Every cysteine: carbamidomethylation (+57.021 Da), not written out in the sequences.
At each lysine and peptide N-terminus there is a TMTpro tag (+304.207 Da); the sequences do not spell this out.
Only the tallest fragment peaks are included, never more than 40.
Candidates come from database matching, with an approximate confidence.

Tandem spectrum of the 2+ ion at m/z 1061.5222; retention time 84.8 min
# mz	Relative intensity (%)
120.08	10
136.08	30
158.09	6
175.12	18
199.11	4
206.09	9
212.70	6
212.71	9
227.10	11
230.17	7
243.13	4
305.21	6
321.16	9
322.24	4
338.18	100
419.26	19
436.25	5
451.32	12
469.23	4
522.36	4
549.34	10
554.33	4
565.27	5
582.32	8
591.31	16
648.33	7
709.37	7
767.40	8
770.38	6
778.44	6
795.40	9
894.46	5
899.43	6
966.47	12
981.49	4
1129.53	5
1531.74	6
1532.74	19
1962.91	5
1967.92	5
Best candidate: NGDGFVSLEEFLGDYR, 99%
Modifications: only the fixed ones; Chemical formula: C89[13C]7H141N21[15N]2O31; Calculated monoisotopic mass: 2121.0339 Da; Protein's organism: Rattus norvegicus
Ions assigned: y1 at 175.12, y2 at 338.18, y6 at 770.38, y7 at 899.43, y13 at 1531.74, b1 at 419.26, b3 at 591.31, b4 at 648.33, b5 at 795.40, b6 at 894.46, b7 at 981.49, y1-NH3 at 158.09, y2-NH3 at 321.16, a5 at 767.40, internal LE at 243.13, imm F at 120.08, imm Y at 136.08, whole tag at 305.21

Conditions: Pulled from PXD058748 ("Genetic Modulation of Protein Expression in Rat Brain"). Organism(s): Rattus norvegicus. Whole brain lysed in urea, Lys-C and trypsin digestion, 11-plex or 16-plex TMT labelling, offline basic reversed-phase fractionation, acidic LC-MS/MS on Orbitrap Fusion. enzyme=trypsin. The spectra come from Orbitrap Fusion, and fragmentation was by HCD.